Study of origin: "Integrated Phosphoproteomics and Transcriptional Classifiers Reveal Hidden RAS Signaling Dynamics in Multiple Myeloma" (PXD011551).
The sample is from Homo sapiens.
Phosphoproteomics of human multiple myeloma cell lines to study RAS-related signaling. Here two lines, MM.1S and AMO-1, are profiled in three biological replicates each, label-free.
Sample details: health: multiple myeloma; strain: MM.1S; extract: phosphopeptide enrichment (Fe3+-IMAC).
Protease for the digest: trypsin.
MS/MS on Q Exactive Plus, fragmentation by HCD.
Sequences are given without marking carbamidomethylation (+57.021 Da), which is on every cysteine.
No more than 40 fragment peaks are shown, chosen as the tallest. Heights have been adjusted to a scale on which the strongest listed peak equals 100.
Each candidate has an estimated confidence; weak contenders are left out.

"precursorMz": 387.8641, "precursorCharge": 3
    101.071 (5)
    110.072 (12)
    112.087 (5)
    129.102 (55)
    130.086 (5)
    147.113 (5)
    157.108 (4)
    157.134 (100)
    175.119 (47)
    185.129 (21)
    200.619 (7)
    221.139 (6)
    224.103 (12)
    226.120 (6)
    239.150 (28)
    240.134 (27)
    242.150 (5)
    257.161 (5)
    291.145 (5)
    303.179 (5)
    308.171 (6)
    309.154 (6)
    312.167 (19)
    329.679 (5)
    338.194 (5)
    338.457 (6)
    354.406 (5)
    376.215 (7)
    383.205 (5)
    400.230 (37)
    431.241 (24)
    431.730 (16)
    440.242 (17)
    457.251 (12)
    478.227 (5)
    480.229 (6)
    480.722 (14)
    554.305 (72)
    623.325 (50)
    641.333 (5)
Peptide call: ALQKS[Phospho]PGPQR
ID confidence: 99%
Competing matches: -
Chemical formula: C46H81N16O17P
Theoretical neutral mass: 1160.5703 Da
Explained intensity: 65%
Bonds covered: 6 of 9
Protein: Serine/threonine-protein kinase B-raf (BRAF, P15056)
Protein positions: 415-424
Species: Homo sapiens
What each peak is: 101.071 -> Imm-Q, 112.087 -> Imm-R-NH3, 157.108 -> y1-H2O, 157.134 -> a2, 175.119 -> y1, 185.129 -> b2, 200.619 -> y3++, 226.120 -> PQ internal, 242.150 -> LQ internal, 257.161 -> QK internal, 303.179 -> y2, 312.167 -> y6-H3PO4++, 376.215 -> y7-H3PO4++, 383.205 -> y3-NH3, 400.230 -> y3, 440.242 -> y8-H3PO4++, 457.251 -> y4, 480.229 -> y8-H2O++, 480.722 -> y8-NH3++, 554.305 -> y5, 623.325 -> y6-H3PO4